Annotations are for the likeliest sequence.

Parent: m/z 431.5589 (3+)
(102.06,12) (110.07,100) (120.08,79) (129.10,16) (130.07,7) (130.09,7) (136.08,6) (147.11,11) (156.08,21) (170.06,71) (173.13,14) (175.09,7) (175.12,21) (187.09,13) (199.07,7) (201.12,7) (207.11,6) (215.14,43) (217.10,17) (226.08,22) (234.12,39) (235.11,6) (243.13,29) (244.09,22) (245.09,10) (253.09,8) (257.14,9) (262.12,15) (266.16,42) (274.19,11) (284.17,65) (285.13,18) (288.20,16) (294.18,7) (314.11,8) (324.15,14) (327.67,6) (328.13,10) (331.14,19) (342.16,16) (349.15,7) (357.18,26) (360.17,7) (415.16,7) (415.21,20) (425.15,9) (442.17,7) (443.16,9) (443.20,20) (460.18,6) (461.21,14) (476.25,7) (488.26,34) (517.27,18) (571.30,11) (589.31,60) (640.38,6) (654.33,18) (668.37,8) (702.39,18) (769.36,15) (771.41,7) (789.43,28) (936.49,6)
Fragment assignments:
147.11 → y1 +K
284.17 → y2 +H
488.26 → y4 +GF
589.31 → y5 +T
702.39 → y6 +I
789.43 → y7 +S
936.49 → y8 +F
243.13 → b2 +LE
357.18 → b3 +N
129.10 → y1-H2O
130.09 → y1-NH3
266.16 → y2-H2O
571.30 → y5-H2O
771.41 → y7-H2O
215.14 → a2
173.13 → int. SI-CO
201.12 → int. SI
207.11 → int. FS-CO
217.10 → int. FS-H2O
226.08 → int. EN-H2O
234.12 → int. NF-CO
235.11 → int. FS
244.09 → int. EN
257.14 → int. FH-CO
262.12 → int. NF
285.13 → int. FH
331.14 → int. NFS-H2O
342.16 → int. GFH
349.15 → int. NFS
443.20 → int. TGFH
102.06 → immonium E
110.07 → immonium H
120.08 → immonium F
Putative peptide: LENFSITGFHK, 0.99
Formula: C60H89N15O17
Explained intensity: 68%
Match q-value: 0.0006
Precursor neutral mass: 1291.655 Da
Residues whose order the peaks leave open: L1-E2, G8-F9

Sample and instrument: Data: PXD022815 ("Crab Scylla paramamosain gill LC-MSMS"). In terms of species, the sample is from Scylla paramamosain. Label-free proteomics of mud crab gills to study responses to low (5 ppt) and high (33 ppt) salinity compared with 25 ppt control, after 6 hours and 10 days of exposure. Three individuals per group were sampled. Digestion of the proteins employed trypsin. Data were collected with HCD fragmentation on Orbitrap Fusion Lumos.